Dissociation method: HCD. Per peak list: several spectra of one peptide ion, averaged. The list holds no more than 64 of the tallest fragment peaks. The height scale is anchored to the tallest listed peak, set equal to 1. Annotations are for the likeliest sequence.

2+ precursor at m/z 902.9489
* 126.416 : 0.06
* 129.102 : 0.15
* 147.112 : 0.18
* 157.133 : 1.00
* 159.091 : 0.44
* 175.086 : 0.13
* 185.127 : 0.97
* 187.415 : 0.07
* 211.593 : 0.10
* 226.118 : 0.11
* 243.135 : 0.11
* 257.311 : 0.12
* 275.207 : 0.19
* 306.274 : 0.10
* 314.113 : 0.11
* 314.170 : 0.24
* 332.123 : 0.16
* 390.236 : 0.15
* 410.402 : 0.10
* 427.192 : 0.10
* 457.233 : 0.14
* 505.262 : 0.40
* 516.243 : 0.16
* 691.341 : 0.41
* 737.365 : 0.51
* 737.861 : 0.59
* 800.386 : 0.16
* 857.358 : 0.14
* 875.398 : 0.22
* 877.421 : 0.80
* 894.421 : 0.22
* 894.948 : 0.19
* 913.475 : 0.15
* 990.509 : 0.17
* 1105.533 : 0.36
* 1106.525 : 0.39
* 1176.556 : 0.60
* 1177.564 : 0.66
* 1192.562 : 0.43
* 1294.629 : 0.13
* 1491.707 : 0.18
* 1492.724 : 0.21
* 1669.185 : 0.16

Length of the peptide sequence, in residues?
Length: 14 residues.

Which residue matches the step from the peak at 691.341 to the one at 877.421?
A difference of 186.080 is observed; it matches tryptophan (W), residue mass 186.079.

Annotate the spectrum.
147.112 y1 +K
275.207 y2 +K
390.236 y3 +D
505.262 y4 +D
691.341 y5 +W
877.421 y6 +W
990.509 y7 +I
1105.533 y8 +D
1176.556 y9 +A
1491.707 y11 +W[Oxidation]L
185.127 b2 +AL
314.170 b3 +E
516.243 b4 +W[Oxidation]
129.102 y1-H2O
737.365 y11-H2O²⁺
737.861 y11-NH3²⁺
157.133 a2
894.421 parent-NH3²⁺
243.135 int LE
314.113 int EW[Oxidation]-H2O
332.123 int EW[Oxidation]
159.091 W immonium
1106.525 y8 13C
1177.564 y9 13C
1492.724 y11 13C

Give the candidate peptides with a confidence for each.
ALEW[Oxidation]LADIWWDDKK
Estimated confidence: 99%

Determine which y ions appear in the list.
y1, y2, y3, y4, y5, y6, y7, y8, y9 and y11.

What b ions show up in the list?
b2, b3 and b4.

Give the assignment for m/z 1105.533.
m/z 1105.533 is labelled y8, which refers to the last 8 residues (DIWWDDKK), charge 1+.

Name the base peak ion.
It is a2 at m/z 157.133: the first 2 residues (AL), charge 1+, minus CO.